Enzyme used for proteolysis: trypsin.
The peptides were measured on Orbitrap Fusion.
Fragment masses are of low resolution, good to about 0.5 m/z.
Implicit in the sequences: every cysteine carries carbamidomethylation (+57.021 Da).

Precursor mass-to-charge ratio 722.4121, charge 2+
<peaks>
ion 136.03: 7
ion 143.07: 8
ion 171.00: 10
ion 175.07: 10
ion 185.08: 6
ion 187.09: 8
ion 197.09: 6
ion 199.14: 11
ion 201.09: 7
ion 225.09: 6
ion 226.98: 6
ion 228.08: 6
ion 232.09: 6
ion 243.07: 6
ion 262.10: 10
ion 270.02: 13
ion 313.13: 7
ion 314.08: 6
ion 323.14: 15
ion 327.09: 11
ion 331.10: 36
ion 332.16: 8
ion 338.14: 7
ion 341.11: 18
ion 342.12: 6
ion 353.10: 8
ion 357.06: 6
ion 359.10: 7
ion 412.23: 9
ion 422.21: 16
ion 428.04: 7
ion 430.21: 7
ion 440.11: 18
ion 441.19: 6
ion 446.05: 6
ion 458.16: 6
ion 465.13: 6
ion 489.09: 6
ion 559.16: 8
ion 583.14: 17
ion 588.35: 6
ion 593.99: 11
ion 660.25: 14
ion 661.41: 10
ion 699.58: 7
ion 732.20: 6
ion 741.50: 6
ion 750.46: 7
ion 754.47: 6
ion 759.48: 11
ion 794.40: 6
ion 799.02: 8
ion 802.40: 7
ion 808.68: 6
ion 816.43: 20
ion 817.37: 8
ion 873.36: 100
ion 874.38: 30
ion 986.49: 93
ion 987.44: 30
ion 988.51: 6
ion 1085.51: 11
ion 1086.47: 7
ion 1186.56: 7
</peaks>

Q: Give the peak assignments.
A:
y1 +R: 175.07
y2 +G: 232.09
y3 +V: 331.10
y4 +D: 446.05
y5 +L: 559.16
y6 +T: 660.25
y7 +V: 759.48
y8 +G: 816.43
y9 +G: 873.36
y10 +I: 986.49
y11 +V: 1085.51
y12 +T: 1186.56
y12^2: 593.99
b2 +GL: 171.00
b4 +ST: 359.10
b5 +V: 458.16
y3-H2O: 313.13
b4-H2O: 341.11
b5-H2O: 440.11
a2: 143.07
a5: 430.21
b5-H2O isotope: 441.19
y8 isotope: 817.37
y9 isotope: 874.38
y10 isotope: 987.44
y11 isotope: 1086.47

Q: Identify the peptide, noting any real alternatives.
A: GLSTVIGGVTLDVGR
Chance of being right: 0.99

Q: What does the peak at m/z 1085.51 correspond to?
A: That's y11 at m/z 1085.51, in other words the last 11 residues (VIGGVTLDVGR), charge 1+.

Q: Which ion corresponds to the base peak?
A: It is y9 at m/z 873.36: the last 9 residues (GGVTLDVGR), charge 1+.

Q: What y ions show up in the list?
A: y1, y2, y3, y4, y5, y6, y7, y8, y9, y10, y11 and y12.

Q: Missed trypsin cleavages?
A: It has none.